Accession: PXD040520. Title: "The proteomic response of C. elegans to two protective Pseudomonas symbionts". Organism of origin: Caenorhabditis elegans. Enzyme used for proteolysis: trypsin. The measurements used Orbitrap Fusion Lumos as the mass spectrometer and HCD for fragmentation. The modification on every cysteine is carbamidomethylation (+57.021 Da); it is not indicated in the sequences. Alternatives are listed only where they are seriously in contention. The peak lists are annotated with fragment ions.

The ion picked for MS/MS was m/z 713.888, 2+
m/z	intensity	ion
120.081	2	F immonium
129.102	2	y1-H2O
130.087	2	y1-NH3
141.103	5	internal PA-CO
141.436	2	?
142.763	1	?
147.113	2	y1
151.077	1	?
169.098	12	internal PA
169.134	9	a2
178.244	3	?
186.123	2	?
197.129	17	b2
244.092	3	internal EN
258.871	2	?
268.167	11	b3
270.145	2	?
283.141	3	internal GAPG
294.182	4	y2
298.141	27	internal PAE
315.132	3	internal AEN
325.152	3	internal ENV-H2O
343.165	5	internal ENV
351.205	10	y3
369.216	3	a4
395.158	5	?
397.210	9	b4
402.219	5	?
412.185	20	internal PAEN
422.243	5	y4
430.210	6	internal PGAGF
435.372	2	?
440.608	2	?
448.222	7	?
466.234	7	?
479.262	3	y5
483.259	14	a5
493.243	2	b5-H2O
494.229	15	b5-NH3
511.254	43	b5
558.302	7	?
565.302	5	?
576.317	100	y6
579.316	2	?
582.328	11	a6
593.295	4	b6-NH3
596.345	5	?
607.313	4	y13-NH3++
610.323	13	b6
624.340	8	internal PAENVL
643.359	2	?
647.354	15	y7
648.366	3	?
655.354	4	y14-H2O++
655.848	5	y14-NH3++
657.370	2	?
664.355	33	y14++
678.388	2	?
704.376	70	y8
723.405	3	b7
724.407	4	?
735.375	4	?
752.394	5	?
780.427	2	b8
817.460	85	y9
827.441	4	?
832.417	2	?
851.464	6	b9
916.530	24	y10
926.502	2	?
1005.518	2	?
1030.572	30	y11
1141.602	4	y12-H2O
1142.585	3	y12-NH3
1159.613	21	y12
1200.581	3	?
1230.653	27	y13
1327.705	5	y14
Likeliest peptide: VPAENVLGAPGAGFK
Assignment confidence: high, 99%
Could also be: none
Modified residues: none
Chemical formula: C65H103N17O19
Calculated mass: 1425.7616 Da
Bond coverage: 14 of 14
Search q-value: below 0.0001
From protein: Probable medium-chain specific acyl-CoA dehydrogenase 10, mitochondrial (acdh-10, Q22347)
Position in protein: 247-261
Organism: Caenorhabditis elegans
Observed mass: 1425.761 Da
Stretches of unproven order: none